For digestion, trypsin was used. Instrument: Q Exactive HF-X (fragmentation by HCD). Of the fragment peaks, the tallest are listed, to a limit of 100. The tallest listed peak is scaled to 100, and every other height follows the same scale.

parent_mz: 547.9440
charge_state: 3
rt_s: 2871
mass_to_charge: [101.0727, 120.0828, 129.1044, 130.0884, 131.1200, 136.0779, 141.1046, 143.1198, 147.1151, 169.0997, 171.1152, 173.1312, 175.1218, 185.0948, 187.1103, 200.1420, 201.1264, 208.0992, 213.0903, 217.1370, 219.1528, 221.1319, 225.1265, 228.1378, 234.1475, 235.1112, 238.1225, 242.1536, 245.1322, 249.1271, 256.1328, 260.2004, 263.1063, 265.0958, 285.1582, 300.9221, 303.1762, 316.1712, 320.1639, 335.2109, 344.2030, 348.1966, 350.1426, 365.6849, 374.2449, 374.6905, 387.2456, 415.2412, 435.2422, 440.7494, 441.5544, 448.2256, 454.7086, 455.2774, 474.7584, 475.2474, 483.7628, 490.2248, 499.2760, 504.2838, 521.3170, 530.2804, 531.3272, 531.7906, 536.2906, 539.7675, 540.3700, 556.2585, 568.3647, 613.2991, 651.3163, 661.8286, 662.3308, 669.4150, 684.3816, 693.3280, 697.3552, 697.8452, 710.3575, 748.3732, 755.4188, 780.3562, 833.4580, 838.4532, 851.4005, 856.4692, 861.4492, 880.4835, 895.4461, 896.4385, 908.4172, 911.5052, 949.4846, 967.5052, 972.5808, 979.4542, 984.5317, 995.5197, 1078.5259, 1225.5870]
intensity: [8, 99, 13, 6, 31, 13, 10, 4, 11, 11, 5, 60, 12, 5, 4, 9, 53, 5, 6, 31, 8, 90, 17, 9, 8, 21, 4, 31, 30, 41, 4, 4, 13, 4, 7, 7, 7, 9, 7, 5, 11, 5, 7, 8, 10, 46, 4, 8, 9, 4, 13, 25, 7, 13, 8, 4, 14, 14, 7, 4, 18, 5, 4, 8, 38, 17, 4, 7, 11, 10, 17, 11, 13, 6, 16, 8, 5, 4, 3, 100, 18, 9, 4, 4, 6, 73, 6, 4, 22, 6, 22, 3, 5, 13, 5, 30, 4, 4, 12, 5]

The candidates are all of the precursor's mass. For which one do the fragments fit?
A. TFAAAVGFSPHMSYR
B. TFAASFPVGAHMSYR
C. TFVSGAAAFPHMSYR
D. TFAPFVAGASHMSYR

D. Ion matches (b and y): 6 for A, 6 for B, 5 for C and 15 for D.

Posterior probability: 99%
Assigned peaks: imm(F) = 120.0828 | imm(Y) = 136.0779 | y1 = 175.1218 | a2 = 221.1319 | int(VAG) = 228.1378 | b2 = 249.1271 | int(FAP) = 316.1712 | b3 = 320.1639 | int(PFV) = 344.2030 | int(APFV) = 415.2412 | y12^3+ = 441.5544 | y8^2+ = 454.7086 | y9^2+ = 490.2248 | y10^2+ = 539.7675 | y4 = 556.2585 | y11^2+ = 613.2991 | y12^2+ = 661.8286 | y12^2+ isotope = 662.3308 | y5 = 693.3280 | y13^2+ = 697.3552 | y6 = 780.3562 | y7 = 851.4005 | y8 = 908.4172 | b10 = 949.4846 | y9 = 979.4542 | y10 = 1078.5259 | y11 = 1225.5870
Likely interfering peptide: SLFPDTPYR (2+), giving b2 = 201.1264 | b3 = 348.1966 | y3 = 435.2422 | y4 = 536.2906 | y5 = 651.3163 | y6 = 748.3732 | y7 = 895.4461